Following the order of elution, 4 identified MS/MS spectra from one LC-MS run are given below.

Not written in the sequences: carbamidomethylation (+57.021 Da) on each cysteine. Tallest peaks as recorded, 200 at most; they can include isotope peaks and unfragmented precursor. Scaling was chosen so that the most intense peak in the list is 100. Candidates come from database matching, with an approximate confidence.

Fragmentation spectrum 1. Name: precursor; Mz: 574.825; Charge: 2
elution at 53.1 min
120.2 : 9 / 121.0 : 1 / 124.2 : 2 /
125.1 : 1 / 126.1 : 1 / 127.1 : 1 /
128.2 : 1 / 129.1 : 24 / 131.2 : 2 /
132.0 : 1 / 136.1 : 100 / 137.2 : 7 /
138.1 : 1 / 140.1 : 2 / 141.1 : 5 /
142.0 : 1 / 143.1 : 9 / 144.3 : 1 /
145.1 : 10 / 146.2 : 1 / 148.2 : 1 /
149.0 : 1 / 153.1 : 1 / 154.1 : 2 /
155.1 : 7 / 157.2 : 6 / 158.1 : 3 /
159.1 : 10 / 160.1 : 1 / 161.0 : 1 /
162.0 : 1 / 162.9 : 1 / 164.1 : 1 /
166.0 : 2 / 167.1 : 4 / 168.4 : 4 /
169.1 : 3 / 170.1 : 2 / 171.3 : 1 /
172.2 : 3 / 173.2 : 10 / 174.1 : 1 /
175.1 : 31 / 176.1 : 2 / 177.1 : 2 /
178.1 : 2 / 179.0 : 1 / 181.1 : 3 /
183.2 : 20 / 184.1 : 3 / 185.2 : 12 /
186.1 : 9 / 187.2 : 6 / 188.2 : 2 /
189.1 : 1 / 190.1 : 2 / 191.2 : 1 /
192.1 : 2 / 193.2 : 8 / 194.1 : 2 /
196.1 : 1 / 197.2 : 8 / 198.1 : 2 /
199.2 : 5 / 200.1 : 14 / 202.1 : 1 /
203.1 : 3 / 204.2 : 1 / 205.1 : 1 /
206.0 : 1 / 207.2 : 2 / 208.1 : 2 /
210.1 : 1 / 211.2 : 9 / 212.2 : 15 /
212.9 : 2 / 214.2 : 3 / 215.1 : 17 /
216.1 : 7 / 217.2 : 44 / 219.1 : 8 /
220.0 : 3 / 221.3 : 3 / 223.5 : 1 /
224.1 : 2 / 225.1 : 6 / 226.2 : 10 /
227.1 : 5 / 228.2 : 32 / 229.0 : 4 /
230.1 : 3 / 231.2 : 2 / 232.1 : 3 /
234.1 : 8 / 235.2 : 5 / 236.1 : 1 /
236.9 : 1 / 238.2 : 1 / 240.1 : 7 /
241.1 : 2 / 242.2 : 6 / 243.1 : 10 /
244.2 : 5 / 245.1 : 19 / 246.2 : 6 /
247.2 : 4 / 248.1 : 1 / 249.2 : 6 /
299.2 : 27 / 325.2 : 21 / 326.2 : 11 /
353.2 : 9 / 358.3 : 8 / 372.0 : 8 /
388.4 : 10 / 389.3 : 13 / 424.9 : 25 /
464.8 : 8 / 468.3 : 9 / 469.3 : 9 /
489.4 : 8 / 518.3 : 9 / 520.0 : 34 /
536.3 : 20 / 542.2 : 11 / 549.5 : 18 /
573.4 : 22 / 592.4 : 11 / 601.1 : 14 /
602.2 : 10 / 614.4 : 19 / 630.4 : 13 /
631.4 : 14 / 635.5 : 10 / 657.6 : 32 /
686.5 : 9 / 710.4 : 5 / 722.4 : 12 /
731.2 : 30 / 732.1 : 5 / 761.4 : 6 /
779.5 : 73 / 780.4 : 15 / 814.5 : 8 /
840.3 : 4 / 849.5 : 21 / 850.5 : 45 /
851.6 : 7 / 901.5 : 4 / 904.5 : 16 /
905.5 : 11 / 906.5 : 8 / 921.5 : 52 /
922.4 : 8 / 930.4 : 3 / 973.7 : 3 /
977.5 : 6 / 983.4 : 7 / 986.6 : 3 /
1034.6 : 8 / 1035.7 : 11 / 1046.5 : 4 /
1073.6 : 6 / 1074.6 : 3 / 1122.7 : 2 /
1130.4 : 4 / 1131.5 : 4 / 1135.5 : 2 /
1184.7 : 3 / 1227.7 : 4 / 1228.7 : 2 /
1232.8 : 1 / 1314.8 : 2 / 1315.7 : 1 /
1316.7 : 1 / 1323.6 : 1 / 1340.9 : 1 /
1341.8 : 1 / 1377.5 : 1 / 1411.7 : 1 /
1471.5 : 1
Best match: LNAAGSVFLTR
Match probability: 0.99
Formula: C51H85N15O15 | Calculated mass: 1147.6350 Da | Intensity explained: 30% | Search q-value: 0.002 | Neutral mass: 1147.635 Da | Order taken from the database: L9-T10
Fragment matches: 120.2 immonium F; 157.2 y1-H2O; 175.1 y1; 200.1 a2; 211.2 b2-NH3; 228.2 b2; 299.2 b3; 353.2 b4-NH3; 389.3 y3; 518.3 y10^2+ or y4-H2O; 536.3 y4; 635.5 y5; 722.4 y6; 761.4 y7-H2O; 779.5 y7; 780.4 y7 isotope; 850.5 y8; 851.6 y8 isotope; 904.5 y9-NH3; 905.5 y9-NH3 isotope; 921.5 y9; 922.4 y9 isotope; 1035.7 y10

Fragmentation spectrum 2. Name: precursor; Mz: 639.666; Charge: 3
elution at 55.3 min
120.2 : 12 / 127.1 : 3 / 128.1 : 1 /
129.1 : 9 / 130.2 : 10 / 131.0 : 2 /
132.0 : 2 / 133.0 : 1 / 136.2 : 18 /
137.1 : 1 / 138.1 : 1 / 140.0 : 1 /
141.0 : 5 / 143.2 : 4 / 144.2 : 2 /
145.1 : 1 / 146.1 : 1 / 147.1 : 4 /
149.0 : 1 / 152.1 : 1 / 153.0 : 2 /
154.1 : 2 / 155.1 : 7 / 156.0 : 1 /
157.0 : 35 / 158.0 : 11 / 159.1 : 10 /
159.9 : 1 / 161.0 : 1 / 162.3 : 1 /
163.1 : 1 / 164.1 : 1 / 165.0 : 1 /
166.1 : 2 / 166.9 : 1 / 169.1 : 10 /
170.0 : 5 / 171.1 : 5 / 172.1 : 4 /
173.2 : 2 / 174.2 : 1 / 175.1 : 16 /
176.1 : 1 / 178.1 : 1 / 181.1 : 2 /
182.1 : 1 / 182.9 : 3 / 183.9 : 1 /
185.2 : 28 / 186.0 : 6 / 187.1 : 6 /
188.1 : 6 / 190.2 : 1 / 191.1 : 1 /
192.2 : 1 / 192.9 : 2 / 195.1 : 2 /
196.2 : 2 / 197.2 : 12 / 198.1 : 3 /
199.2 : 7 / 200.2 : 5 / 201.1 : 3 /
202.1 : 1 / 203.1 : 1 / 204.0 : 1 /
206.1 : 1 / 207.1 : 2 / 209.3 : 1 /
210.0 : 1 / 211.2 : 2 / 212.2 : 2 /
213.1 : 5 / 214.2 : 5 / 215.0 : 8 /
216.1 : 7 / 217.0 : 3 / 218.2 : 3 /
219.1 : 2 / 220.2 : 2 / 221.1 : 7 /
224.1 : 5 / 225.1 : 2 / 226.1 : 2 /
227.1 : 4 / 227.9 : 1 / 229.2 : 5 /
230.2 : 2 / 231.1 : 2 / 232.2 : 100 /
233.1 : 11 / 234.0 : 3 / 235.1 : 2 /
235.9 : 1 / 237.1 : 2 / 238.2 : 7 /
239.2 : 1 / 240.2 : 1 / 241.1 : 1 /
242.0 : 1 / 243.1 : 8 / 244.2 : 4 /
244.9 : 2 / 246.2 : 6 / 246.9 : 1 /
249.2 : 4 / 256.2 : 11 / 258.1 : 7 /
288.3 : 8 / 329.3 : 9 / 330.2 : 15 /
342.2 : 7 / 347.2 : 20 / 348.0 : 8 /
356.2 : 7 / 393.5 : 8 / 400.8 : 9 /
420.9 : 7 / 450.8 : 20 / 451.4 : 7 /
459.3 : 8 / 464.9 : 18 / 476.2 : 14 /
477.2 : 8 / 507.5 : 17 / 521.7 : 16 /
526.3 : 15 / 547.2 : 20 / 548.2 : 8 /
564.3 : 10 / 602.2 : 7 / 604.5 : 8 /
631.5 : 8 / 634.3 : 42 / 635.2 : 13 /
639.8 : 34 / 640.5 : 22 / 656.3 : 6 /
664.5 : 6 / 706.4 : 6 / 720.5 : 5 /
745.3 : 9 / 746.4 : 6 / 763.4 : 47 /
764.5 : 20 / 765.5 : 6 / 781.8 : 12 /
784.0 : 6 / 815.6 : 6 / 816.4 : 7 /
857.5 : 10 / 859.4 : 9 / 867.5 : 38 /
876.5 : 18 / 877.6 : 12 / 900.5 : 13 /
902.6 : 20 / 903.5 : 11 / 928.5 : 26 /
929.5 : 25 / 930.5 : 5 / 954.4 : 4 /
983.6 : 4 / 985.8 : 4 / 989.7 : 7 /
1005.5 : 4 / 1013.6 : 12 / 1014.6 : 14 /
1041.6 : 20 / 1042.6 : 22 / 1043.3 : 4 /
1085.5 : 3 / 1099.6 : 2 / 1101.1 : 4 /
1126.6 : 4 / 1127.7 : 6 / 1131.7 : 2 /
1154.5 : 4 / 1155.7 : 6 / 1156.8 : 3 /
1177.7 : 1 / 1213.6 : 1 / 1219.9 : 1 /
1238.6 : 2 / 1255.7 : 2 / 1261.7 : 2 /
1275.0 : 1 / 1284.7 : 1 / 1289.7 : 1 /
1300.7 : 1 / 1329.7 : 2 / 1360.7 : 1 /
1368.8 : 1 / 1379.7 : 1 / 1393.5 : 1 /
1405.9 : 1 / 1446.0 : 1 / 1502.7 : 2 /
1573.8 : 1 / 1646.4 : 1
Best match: LAANRPGTFLLESAEN[Deamidated]GR
Match probability: 0.98
Formula: C82H133N25O28 | Calculated mass: 1915.9752 Da | Intensity explained: 40% | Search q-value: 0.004 | Organism: Mycolicibacterium smegmatis | Neutral mass: 1915.976 Da | Order taken from the database: N4-R5, P6-F9
Fragment matches: 120.2 immonium F; 157.0 y1-H2O or a2; 175.1 y1; 185.2 b2; 232.2 y2; 238.2 b3-H2O; 256.2 b3; 329.3 y3-H2O; 330.2 y3-NH3; 347.2 y3; 459.3 y4-NH3; 464.9 b9^2+; 476.2 y4; 521.7 b10^2+; 526.3 b5; 547.2 y5; 548.2 y5 isotope; 634.3 y6; 635.2 y6 isotope; 745.3 y7-H2O; 763.4 y7; 859.4 y8-NH3; 876.5 y8; 877.6 y8 isotope; 902.6 y17^2+; 928.5 b9; 1041.6 b10

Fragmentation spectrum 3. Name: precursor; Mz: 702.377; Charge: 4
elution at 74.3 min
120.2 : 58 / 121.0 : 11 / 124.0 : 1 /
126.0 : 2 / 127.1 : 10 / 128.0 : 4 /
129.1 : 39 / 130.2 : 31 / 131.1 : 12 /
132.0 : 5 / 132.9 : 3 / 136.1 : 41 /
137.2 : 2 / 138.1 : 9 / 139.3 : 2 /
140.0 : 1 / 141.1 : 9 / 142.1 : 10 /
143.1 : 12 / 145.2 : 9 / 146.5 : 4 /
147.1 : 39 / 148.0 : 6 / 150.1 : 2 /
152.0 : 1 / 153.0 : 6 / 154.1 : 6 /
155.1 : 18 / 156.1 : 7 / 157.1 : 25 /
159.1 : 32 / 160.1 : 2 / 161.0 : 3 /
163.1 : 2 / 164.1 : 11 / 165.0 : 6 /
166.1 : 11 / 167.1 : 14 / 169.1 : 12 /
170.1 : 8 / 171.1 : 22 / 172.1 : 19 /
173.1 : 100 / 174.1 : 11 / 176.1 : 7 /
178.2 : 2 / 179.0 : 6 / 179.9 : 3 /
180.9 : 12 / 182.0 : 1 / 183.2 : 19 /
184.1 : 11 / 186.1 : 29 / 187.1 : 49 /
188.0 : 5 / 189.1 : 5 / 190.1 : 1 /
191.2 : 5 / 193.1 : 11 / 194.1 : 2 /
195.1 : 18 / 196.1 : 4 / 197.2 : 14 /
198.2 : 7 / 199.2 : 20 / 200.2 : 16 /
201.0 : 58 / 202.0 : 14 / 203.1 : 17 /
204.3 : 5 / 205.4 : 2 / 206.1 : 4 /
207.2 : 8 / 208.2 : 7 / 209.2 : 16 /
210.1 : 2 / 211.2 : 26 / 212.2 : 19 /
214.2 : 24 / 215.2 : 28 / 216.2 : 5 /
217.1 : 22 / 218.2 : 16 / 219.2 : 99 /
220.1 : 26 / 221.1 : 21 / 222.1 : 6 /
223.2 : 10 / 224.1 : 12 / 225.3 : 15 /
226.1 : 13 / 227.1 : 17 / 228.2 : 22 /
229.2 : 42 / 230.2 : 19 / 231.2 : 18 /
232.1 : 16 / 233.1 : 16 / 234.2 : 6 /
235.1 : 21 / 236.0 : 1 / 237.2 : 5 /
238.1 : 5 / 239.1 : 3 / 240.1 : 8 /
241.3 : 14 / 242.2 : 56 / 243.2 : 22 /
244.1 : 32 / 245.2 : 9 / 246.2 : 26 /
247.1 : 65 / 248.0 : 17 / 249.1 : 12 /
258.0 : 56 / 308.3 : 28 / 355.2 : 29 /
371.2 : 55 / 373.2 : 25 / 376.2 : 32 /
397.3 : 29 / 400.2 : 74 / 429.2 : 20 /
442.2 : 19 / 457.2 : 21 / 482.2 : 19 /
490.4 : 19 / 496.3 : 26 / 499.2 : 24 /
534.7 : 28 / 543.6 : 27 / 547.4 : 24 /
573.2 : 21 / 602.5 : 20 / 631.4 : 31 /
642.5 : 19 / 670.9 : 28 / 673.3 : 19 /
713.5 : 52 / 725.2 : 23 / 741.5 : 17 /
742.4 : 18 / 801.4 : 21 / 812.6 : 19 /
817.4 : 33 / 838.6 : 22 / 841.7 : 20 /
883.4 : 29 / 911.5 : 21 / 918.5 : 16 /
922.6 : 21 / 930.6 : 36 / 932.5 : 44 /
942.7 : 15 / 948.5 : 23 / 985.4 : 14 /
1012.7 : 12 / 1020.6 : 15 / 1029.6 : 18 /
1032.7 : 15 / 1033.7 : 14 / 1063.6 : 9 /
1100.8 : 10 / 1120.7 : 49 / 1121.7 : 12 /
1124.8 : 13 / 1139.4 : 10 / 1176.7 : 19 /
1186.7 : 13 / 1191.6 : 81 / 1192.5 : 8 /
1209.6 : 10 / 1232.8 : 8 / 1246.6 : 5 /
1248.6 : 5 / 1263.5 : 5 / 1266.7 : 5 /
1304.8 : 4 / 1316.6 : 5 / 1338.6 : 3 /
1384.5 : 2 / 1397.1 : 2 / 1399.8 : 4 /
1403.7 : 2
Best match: TVADPGSLGIVLGGSGNGEQIAANKVPGAR at M+1
Match probability: 0.85
Other possibilities: anything else (0.15)
Formula: C119H201N37O41 | Calculated mass: 2804.4781 Da | Intensity explained: 16% | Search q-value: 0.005 | Organism: Mycolicibacterium smegmatis | Neutral mass: 2805.479 Da (M+1 peak) | Order taken from the database: T1-V2, A3-I10, V11-E19, Q20-I21, A23-K25, P27-G28, A29-R30
Fragment matches: 157.1 y1-H2O; 173.1 a2; 201.0 b2; 228.2 y2-H2O; 244.1 a3; 246.2 y2; 371.2 y7^2+ or b8^2+; 400.2 y4; 499.2 y5; 812.6 y8; 841.7 b19^2+; 883.4 y9; 911.5 b10; 1124.8 y11

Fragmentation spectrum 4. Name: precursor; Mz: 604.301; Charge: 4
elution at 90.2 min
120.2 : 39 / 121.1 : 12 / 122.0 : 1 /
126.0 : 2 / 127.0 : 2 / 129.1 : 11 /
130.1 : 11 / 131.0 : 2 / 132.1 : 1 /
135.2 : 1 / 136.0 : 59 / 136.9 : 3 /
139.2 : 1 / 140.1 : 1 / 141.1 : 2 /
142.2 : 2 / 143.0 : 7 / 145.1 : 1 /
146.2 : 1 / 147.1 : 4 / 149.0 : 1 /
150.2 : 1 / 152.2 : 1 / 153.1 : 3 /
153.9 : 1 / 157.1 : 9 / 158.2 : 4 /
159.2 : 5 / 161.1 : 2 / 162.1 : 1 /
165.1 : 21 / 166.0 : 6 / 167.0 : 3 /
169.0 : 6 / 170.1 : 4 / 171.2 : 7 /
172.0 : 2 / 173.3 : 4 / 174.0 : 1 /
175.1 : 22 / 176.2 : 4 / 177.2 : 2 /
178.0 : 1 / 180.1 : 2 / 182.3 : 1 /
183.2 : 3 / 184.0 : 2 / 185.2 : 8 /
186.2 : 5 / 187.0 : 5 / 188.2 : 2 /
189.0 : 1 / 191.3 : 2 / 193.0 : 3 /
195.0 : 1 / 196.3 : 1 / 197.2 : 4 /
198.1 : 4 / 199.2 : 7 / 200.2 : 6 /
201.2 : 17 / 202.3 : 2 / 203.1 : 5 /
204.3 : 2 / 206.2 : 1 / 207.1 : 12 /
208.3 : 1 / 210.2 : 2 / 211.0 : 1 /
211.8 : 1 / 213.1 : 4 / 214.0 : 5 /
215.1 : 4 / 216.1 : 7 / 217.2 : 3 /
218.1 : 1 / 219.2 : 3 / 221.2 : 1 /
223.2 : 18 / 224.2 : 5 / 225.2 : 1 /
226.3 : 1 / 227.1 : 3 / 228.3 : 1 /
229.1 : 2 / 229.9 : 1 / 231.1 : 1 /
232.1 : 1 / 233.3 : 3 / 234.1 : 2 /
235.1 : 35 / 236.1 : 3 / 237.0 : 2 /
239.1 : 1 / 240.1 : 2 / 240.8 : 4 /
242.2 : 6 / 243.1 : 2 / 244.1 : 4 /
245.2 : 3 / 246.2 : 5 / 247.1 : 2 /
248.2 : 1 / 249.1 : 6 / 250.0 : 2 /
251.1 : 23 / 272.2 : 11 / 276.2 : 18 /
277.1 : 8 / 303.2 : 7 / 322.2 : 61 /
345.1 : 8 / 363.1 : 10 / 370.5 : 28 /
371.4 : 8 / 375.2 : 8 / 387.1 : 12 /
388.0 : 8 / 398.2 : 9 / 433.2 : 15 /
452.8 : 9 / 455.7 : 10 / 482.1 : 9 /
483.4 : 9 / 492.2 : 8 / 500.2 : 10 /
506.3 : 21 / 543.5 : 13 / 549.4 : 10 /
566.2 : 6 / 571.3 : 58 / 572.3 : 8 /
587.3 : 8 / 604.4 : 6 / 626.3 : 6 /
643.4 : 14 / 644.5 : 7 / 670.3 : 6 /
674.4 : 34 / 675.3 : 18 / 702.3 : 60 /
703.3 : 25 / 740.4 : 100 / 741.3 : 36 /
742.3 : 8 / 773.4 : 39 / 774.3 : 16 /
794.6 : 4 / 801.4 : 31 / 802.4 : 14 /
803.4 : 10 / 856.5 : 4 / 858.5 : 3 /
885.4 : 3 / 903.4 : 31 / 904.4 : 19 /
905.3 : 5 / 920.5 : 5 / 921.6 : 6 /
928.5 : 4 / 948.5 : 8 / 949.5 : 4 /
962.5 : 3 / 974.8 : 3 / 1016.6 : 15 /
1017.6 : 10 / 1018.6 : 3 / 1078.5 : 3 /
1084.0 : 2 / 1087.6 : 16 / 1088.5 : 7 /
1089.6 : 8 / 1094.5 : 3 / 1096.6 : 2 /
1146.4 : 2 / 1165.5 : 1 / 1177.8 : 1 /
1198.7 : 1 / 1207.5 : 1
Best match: DRDIAMVFQSYALYPHMTVR at M+1
Match probability: 0.99
Formula: C108H165N29O30S2 | Calculated mass: 2412.1719 Da | Intensity explained: 51% | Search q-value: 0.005 | Organism: Mycolicibacterium smegmatis | Neutral mass: 2413.175 Da (M+1 peak) | Order taken from the database: D1-R2, Q9-Y11, T18-V19
Fragment matches: 120.2 immonium F; 136.0 immonium Y; 157.1 y1-H2O; 175.1 y1; 244.1 a2; 251.1 b4^2+; 272.2 b2; 322.2 y5^2+; 375.2 y3; 387.1 b3; 500.2 b4; 506.3 y4; 571.3 b5; 572.3 b5 isotope; 643.4 y5; 644.5 y5 isotope; 674.4 a6 or b17-H2O^3+; 702.3 b6; 703.3 b6 isotope; 740.4 y6; 741.3 y6 isotope; 801.4 b7; 802.4 b7 isotope; 856.5 y14^2+; 885.4 y7-H2O; 903.4 y7; 904.4 y7 isotope; 948.5 b8; 949.5 b8 isotope; 1016.6 y8; 1017.6 y8 isotope; 1087.6 y9; 1088.5 y9 isotope

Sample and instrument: The sample was sourced from Mycolicibacterium smegmatis. Sample conditions: material: whole cells; medium: Middlebrook 7H9; time: mid-exponential phase (OD600 0.8); genotype: wild type. Protease for the digest: trypsin. Analysis was carried out on Orbitrap Fusion. Low-resolution MS/MS; allow 0.5 m/z on fragment masses.